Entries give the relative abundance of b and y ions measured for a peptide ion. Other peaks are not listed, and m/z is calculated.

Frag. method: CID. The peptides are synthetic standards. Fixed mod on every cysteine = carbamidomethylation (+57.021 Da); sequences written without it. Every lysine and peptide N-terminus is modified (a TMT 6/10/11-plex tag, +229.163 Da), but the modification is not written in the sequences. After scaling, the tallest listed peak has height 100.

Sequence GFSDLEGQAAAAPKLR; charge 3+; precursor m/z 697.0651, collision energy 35
* 287.192 / 3 b1
* 288.203 / 2 y2
* 371.760 / 15 y4(2+)
* 407.279 / 10 y5(2+)
* 434.260 / 10 b2
* 442.798 / 10 y6(2+)
* 478.316 / 15 y7(2+)
* 513.835 / 17 y8(2+)
* 521.292 / 7 b3
* 577.864 / 8 y9(2+)
* 606.375 / 72 y10(2+)
* 636.319 / 100 b4
* 645.461 / 2 y3
* 670.896 / 9 y11(2+)
* 727.438 / 91 y12(2+)
* 742.514 / 60 y4
* 749.403 / 46 b5
* 784.952 / 5 y13(2+)
* 813.551 / 33 y5
* 828.468 / 13 y14(2+)
* 878.446 / 60 b6
* 884.588 / 49 y6
* 902.002 / 16 y15(2+)
* 935.467 / 15 b7
* 955.625 / 39 y7
* 958.038 / 28 b15(2+)
* 1026.662 / 25 y8
* 1063.526 / 13 b8
* 1134.563 / 8 b9
* 1154.721 / 2 y9
* 1205.600 / 5 b10
* 1211.742 / 7 y10
* 1276.637 / 5 b11
* 1340.785 / 1 y11
* 1347.674 / 6 b12

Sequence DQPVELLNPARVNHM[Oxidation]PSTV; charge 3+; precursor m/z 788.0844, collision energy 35
* 345.197 / 8 b1
* 403.219 / 14 y4
* 473.256 / 5 b2
* 550.254 / 5 y5
* 612.811 / 2 y11(2+)
* 669.377 / 5 b4
* 687.313 / 3 y6
* 731.914 / 13 b11(2+)
* 798.419 / 13 b5
* 838.470 / 19 b13(2+)
* 900.424 / 2 y8
* 907.000 / 57 b14(2+)
* 911.504 / 10 b6
* 945.499 / 2 y17(2+)
* 980.517 / 100 b15(2+)
* 1009.528 / 2 y18(2+)
* 1024.588 / 5 b7
* 1138.631 / 5 b8
* 1224.615 / 5 y11
* 1338.658 / 3 y12

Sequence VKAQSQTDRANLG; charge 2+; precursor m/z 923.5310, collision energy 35
* 329.239 / 8 b1
* 374.203 / 1 y4
* 530.305 / 96 y5
* 545.268 / 3 y10(2+)
* 550.845 / 9 b6(2+)
* 580.786 / 1 y11(2+)
* 601.369 / 9 b7(2+)
* 645.331 / 11 y6
* 658.882 / 39 b8(2+)
* 686.497 / 33 b2
* 736.933 / 52 b9(2+)
* 746.379 / 11 y7
* 757.534 / 16 b3
* 759.415 / 33 y12(2+)
* 772.451 / 21 b10(2+)
* 829.473 / 84 b11(2+)
* 874.438 / 9 y8
* 885.592 / 69 b4
* 961.470 / 19 y9
* 972.624 / 11 b5
* 1089.528 / 12 y10
* 1100.683 / 12 b6
* 1160.565 / 35 y11
* 1201.730 / 9 b7
* 1316.757 / 100 b8
* 1517.823 / 16 y12

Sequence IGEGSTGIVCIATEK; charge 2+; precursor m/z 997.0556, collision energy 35
* 343.254 / 28 b1
* 376.276 / 81 y1
* 400.276 / 15 b2
* 505.318 / 28 y2
* 529.318 / 61 b3
* 586.340 / 28 b4
* 606.366 / 59 y3
* 660.873 / 4 y10(2+)
* 673.372 / 30 b5
* 677.403 / 76 y4
* 704.389 / 4 y11(2+)
* 732.900 / 11 y12(2+)
* 774.419 / 33 b6
* 790.487 / 35 y5
* 797.421 / 4 y13(2+)
* 825.932 / 6 y14(2+)
* 831.441 / 50 b7
* 944.525 / 93 b8
* 950.518 / 100 y6
* 1043.593 / 78 b9
* 1049.586 / 89 y7
* 1162.670 / 19 y8
* 1203.624 / 43 b10
* 1219.692 / 59 y9
* 1316.708 / 52 b11
* 1320.740 / 33 y10
* 1387.745 / 44 b12
* 1407.771 / 39 y11
* 1464.793 / 72 y12
* 1488.793 / 20 b13
* 1593.836 / 9 y13
* 1617.836 / 59 b14
* 1650.857 / 70 y14

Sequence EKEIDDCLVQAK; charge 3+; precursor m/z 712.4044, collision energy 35
* 358.739 / 1 b2(2+)
* 359.213 / 3 b1
* 376.276 / 16 y1
* 423.260 / 11 b3(2+)
* 447.313 / 24 y2
* 575.371 / 44 y3
* 594.829 / 100 b6(2+)
* 674.845 / 63 b7(2+)
* 731.387 / 42 b8(2+)
* 780.921 / 46 b9(2+)
* 787.524 / 6 y5
* 844.950 / 23 b10(2+)
* 845.513 / 17 b3
* 889.000 / 3 y11(2+)
* 947.555 / 25 y6
* 958.597 / 1 b4
* 1062.582 / 14 y7
* 1073.624 / 2 b5
* 1177.608 / 3 y8
* 1188.651 / 2 b6
* 1290.693 / 2 y9
* 1348.682 / 1 b7
* 1461.766 / 2 b8
* 1560.834 / 2 b9

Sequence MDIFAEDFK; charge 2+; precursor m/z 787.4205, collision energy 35
* 361.211 / 10 b1
* 376.276 / 12 y1
* 476.238 / 74 b2
* 523.344 / 100 y2
* 589.322 / 23 b3
* 638.371 / 18 y3
* 736.390 / 24 b4
* 767.414 / 13 y4
* 807.427 / 14 b5
* 838.451 / 22 y5
* 936.470 / 17 b6
* 985.519 / 32 y6
* 1051.497 / 89 b7
* 1098.603 / 40 y7
* 1198.565 / 7 b8
* 1213.630 / 14 y8

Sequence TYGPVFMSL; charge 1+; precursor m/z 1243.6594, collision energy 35
* 494.281 / 20 b2
* 551.303 / 20 b3
* 648.355 / 4 b4
* 693.364 / 4 y6
* 747.424 / 55 b5
* 750.385 / 3 y7
* 894.492 / 92 b6
* 913.449 / 10 y8
* 1025.533 / 100 b7
* 1112.565 / 62 b8

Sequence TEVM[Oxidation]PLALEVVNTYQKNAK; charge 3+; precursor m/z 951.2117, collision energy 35
* 376.276 / 25 y1
* 559.329 / 25 b3
* 706.364 / 25 b4
* 918.614 / 100 y4
* 933.048 / 50 y12(2+)
* 1073.635 / 75 y15(2+)
* 1146.140 / 25 b16(2+)
* 1147.153 / 25 y16(2+)
* 1424.826 / 25 y8

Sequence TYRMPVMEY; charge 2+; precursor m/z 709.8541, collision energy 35
* 311.124 / 1 y2
* 331.218 / 3 b1
* 391.215 / 1 b4(2+)
* 439.741 / 2 b5(2+)
* 442.164 / 3 y3
* 489.276 / 10 b6(2+)
* 494.281 / 2 b2
* 541.233 / 10 y4
* 554.796 / 24 b7(2+)
* 619.317 / 100 b8(2+)
* 638.285 / 5 y5
* 650.382 / 7 b3
* 769.326 / 2 y6
* 781.423 / 6 b4
* 925.427 / 2 y7
* 977.544 / 9 b6
* 1088.490 / 6 y8
* 1108.584 / 11 b7
* 1237.627 / 3 b8